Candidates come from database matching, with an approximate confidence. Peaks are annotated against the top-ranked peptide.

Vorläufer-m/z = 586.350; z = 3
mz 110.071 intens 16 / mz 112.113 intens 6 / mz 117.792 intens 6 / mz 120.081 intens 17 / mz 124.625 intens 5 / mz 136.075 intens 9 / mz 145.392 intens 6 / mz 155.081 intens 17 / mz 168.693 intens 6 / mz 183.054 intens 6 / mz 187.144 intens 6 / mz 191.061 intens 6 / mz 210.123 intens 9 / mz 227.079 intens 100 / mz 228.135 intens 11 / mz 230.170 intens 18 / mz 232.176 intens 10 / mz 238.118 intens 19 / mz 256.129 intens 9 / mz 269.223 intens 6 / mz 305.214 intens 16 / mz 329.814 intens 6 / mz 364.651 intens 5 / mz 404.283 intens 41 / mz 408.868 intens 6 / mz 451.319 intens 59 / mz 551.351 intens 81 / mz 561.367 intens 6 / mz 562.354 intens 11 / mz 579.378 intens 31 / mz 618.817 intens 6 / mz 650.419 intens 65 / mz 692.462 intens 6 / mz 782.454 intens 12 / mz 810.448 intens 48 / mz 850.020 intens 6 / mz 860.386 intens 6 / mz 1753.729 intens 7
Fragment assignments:
y1	451.32
y2	579.38
y3	692.46
b1	404.28
b2	551.35
b3	650.42
b4	810.45
y2-H2O	561.37
y2-NH3	562.35
a4	782.45
internal-PG	155.08
internal-PGT-H2O	238.12
internal-PGT	256.13
F immonium	120.08
tag ion	305.21
Possible sequences:
1. (+304.21)-VFVC(+57.02)PGTLQK(+304.21) (0.99)
Bonds covered: 7 of 9 | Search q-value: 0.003 | Protein: Adhesion G protein-coupled receptor L1 (Adgrl1, O88917)

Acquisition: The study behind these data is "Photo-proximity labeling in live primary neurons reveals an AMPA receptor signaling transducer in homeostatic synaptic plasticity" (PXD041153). Sample source (organism): Rattus norvegicus. Photo-proximity labeling with antibody-conjugated flavin photocatalysts was used in live primary rat neurons to biotinylate and recover proteins near the GluA1 subunit of AMPA receptors. Enriched proteins were quantified by TMT multiplexed proteomics to find interactors, leading to a calcium sensor involved in homeostatic plasticity. Antibody-directed photo-proximity biotinylation in live neurons, streptavidin enrichment, digestion, TMT labelling and fractionation; nanoLC C18 120 min gradient on Orbitrap Exploris 480 with FAIMS (-50/-57/-64 V), positive DDA, HCD. Recorded for this sample: material: primary neurons. Peptides were produced with trypsin as the protease. Instrument = Orbitrap Exploris 480. Where isotope peaks gave a fragment's charge, it was converted to its singly charged m/z.